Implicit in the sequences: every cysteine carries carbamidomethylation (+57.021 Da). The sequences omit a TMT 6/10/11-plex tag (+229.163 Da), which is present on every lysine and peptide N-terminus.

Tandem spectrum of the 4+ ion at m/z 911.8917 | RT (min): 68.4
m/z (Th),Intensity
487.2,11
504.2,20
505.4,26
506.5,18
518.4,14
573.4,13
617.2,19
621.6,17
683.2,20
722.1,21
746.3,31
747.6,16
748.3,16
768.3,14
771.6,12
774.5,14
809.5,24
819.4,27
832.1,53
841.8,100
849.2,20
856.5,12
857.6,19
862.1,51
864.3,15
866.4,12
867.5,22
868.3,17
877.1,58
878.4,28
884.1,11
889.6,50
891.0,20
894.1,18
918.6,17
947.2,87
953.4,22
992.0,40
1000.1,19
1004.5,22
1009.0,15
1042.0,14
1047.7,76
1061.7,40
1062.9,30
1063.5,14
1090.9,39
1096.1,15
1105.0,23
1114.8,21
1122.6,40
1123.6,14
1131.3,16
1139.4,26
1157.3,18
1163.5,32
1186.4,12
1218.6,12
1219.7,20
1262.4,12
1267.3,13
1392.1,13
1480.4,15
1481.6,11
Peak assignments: 841.8: b17^3+, 947.2: b12^2+, 1047.7: b22^3+, 877.1: y12^2+, 832.1: b10^2+, 889.6: b11^2+, 1061.7: b7, 1122.6: y7, 992.0: y14^2+, 1090.9: b23^3+, 746.3: b4, 1062.9: b7 M+1, 878.4: y5, 505.4: y2, 617.2: b3, 1131.3: b15-H2O^2+, 1123.6: y7 M+1, 774.5: b9^2+, 1262.4: b17^2+, 1481.6: y10
Top hit: EEEEAEDKEDDDDRDEDEDEEDEK [very high]
Mods: only the fixed ones
Elemental formula: C136[13C]12H225N32[15N]3O71
Precursor mass error: -0.2 ppm
Share of listed intensity explained: 49%
Bond coverage: 12 of 23
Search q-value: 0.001
From protein: Calreticulin (Calr, P14211)
Protein positions: 378-401
Organism: Mus musculus
Precursor neutral mass: 3643.538 Da
Order not fixed by the main ion series: E1-E3, A5-D7, K8-E9, D13-R14, D15-D17, E18-D19, E20-D22

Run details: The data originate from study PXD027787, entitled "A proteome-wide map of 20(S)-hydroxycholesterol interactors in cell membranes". The sample was obtained from Mus musculus. The digestion used trypsin. The peptide ions were fragmented by CID. Fragment tolerance: 0.5 m/z.